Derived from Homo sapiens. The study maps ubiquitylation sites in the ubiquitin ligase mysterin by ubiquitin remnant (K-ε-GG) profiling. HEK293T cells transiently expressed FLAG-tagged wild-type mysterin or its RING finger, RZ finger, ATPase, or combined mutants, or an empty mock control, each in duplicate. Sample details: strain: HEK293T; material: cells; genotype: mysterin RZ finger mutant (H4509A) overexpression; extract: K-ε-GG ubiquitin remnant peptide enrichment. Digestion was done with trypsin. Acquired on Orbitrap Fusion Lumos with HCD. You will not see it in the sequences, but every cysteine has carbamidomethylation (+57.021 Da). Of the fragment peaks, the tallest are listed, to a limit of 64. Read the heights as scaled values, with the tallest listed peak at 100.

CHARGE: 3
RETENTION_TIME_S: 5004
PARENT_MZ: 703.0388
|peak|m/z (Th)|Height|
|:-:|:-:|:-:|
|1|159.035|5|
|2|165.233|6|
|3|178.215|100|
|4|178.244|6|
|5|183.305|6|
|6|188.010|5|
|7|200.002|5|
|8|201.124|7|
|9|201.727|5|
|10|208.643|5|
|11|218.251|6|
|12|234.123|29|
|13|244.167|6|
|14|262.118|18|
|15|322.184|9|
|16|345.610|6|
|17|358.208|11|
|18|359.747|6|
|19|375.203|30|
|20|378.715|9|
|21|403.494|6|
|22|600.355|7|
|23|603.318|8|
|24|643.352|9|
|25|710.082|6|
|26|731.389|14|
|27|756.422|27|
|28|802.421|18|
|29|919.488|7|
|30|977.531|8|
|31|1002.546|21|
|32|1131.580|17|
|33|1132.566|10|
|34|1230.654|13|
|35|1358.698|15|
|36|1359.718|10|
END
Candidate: NFLVFQGAVESIAMK(+114.04)NPK
Assignment confidence: 99%
Modified residues: a diglycine remnant of ubiquitin on K15 | Elemental formula: C95H151N25O27S | Calculated mass: 2106.0932 Da | Share of listed intensity explained: 47% | Cleavages seen: 11 of 17 | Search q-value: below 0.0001 | From protein: Structural maintenance of chromosomes protein 1A (SMC1A, Q14683) | Residues: 132-149 | Protein's organism: Homo sapiens | Precursor neutral mass: 2106.095 Da | Residues whose order the peaks leave open: N1-F2, V4-Q6, G7-A8, S11-I12, P17-K18
Fragment matches:
201.124 int. SI
234.123 a2
244.167 y2
262.118 b2
358.208 y3
375.203 b3
600.355 y4
603.318 b5-18
731.389 y5
802.421 y6
1002.546 y8
1131.580 y9
1230.654 y10
1358.698 y12
1359.718 b13-17